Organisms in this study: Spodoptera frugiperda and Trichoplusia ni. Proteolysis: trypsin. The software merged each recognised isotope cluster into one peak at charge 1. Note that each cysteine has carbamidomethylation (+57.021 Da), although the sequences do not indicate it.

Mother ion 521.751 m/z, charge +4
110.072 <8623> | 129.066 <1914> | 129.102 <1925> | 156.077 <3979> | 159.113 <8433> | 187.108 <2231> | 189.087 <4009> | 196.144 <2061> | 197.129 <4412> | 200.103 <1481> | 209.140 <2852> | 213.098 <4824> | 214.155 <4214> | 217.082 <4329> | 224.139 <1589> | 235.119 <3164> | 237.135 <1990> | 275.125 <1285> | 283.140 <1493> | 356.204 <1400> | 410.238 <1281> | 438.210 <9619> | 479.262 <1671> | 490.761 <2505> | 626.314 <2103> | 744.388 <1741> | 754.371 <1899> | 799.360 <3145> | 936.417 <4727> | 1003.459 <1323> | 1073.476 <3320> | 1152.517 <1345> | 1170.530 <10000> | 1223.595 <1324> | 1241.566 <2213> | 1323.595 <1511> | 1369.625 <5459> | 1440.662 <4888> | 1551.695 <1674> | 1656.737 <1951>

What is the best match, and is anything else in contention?
QLSVSEAGAAPHHHSHPQGH
Match probability: 0.99
Other candidates: none

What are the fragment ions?
1170.530 is y10, 438.210 is y4, 110.072 is imm(H), 159.113 is int SV-CO, 1369.625 is y13, 1440.662 is y14, 213.098 is y2, 936.417 is y8, 217.082 is int SE, 214.155 is a2, 189.087 is int SE-CO, 156.077 is y1, 1073.476 is y9, 235.119 is int PH, 799.360 is y7, 187.108 is int SV, 1241.566 is y11, 626.314 is b6-H2O, 1656.737 is y16, 129.066 is int AG, 754.371 is b8-H2O, 1551.695 is y15-H2O, 224.139 is b2-H2O, 283.140 is int PQG, 200.103 is int AGA, 1152.517 is y10-H2O, 275.125 is int HH, 410.238 is b4-H2O

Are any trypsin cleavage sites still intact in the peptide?
No missed sites.

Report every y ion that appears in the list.
y1, y2, y4, y7, y8, y9, y10, y11, y13, y14 and y16.